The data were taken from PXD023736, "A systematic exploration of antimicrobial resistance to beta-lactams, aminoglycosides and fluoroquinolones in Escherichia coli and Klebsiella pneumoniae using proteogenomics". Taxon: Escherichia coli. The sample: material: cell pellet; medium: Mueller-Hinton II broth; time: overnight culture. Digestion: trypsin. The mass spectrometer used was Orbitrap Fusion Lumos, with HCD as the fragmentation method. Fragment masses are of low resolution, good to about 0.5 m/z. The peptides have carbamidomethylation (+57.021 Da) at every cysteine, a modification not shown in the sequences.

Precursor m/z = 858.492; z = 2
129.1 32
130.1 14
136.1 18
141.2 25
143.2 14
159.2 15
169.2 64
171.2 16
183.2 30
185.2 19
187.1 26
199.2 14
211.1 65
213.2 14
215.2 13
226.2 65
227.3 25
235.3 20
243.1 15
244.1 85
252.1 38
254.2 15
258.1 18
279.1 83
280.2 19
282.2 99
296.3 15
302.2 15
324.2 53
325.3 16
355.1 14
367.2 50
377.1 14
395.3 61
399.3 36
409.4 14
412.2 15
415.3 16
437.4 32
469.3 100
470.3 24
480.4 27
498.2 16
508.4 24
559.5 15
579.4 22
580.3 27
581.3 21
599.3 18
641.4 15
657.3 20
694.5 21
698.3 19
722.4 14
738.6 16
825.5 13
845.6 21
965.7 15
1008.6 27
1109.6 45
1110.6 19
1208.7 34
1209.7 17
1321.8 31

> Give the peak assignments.
244.1 y2 +PK, 469.3 y4 +PQ, 698.3 y6 +TQ, 845.6 y7 +F, 1008.6 y8 +Y, 1109.6 y9 +T, 1208.7 y10 +V, 1321.8 y11 +L, 169.2 b2 +AP, 282.2 b3 +L, 395.3 b4 +I, 508.4 b5 +L, 129.1 y1-H2O, 226.2 y2-H2O, 580.3 y5-NH3, 141.2 a2, 254.2 a3, 480.4 a5, 579.4 a6 or y5-H2O, 136.1 immonium Y, 470.3 y4 iso1, 1110.6 y9 iso1, 1209.7 y10 iso1

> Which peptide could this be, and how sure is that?
APLILVTYFTQPQPK
Est. probability: 0.99
Next best: nothing close

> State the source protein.
Beta-lactamase (blaCTX-M-15, A0A348AW30), residues 258 to 272.

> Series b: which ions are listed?
b2, b3, b4 and b5.